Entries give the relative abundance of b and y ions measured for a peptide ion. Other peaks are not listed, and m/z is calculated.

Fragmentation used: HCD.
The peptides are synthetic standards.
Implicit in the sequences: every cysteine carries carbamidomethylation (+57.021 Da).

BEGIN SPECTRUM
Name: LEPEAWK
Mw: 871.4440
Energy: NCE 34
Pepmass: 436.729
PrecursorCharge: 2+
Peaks
147.113		494 (y(1))
243.134		314 (b(2))
315.666		685 (y(5)^2)
333.192		312 (y(2))
404.229		297 (y(3))
533.272		226 (y(4))
630.325		999 (y(5))
759.367		30 (y(6))
END SPECTRUM

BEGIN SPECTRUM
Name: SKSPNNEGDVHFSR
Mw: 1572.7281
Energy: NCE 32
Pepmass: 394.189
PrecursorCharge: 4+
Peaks
175.119		287 (y(1))
216.134		359 (b(2))
257.635		29 (b(5)^2)
262.151		269 (y(2))
273.643		879 (y(4)^2)
303.166		253 (b(3))
323.177		383 (y(5)^2)
380.690		114 (y(6)^2)
400.219		67 (b(4))
409.219		999 (y(3))
473.723		47 (y(8)^2)
514.262		72 (b(5))
546.278		654 (y(4))
628.305		22 (b(6))
645.347		127 (y(5))
760.374		50 (y(6))
817.395		87 (y(7))
END SPECTRUM

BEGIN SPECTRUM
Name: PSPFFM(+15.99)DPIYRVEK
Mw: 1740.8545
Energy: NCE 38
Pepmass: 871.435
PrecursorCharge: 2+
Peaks
147.113		39 (y(1))
185.092		121 (b(2))
276.155		18 (y(2))
282.145		6 (b(3))
375.224		18 (y(3))
429.213		29 (b(4))
452.766		26 (y(7)^2)
531.325		75 (y(4))
576.282		7 (b(5))
657.332		16 (y(10)^2)
694.388		63 (y(5))
730.866		5 (y(11)^2)
779.392		28 (y(12)^2)
807.472		20 (y(6))
822.908		6 (y(13)^2)
904.525		999 (y(7))
1019.552		107 (y(8))
1166.587		47 (y(9))
1313.656		44 (y(10))
1460.724		19 (y(11))
END SPECTRUM